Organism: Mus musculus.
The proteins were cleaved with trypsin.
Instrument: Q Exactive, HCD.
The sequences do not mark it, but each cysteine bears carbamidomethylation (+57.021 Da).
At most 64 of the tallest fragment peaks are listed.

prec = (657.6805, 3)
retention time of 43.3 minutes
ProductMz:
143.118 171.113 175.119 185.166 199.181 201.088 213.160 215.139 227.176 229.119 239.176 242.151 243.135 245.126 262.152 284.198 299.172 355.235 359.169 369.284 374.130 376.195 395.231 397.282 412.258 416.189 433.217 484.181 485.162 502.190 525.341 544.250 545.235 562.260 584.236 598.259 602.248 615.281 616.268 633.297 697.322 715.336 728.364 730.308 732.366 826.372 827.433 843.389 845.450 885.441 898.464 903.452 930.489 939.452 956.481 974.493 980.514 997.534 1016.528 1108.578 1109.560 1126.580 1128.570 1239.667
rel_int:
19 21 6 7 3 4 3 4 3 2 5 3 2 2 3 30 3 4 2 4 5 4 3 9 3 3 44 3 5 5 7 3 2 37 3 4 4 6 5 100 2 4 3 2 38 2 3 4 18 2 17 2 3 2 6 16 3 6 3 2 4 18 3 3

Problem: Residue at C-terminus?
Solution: Arginine, symbol R.

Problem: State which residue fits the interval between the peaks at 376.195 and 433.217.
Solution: The spacing of 57.022 matches glycine (G), whose residue mass is 57.021.

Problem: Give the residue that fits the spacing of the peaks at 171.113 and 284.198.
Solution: The observed gap, 113.085, agrees with the residue mass of leucine or isoleucine (L/I), 113.084.

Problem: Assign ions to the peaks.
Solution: y1 +R = 175.119; y2 +S = 262.152; y3 +N = 376.195; y4 +G = 433.217; y5 +E = 562.260; y6 +A = 633.297; y7 +V = 732.366; y8 +L = 845.450; y9 +E = 974.493; b2 +AV = 171.113; b3 +L = 284.198; b4 +L = 397.282; b5 +Q = 525.341; b9 = 898.464; b10 +V = 997.534; b11 +E = 1126.580; b12 +L = 1239.667; y2-NH3 = 245.126; y3-NH3 = 359.169; y4-NH3 = 416.189; y5-H2O = 544.250; y5-NH3 = 545.235; y6-H2O = 615.281; y6-NH3 = 616.268; y7-NH3 = 715.336; y8-H2O = 827.433; y9-H2O = 956.481; b10-NH3 = 980.514; b11-NH3 = 1109.560; a2 = 143.118; a4 = 369.284; int(VL-CO) = 185.166; int(LL-CO) = 199.181; int(AE) = 201.088; int(VL) = 213.160; int(EL-CO) = 215.139; int(LL) = 227.176; int(VE) = 229.119; int(LQ) = 242.151; int(EL) = 243.135; int(LQG) = 299.172; int(LLQ) = 355.235; int(GSND) = 374.130; int(LLQG) = 412.258

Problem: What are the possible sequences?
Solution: AVLLQGSNDVELVAEGNSR
Confidence: almost certain, 99%

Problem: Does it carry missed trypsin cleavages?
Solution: Zero.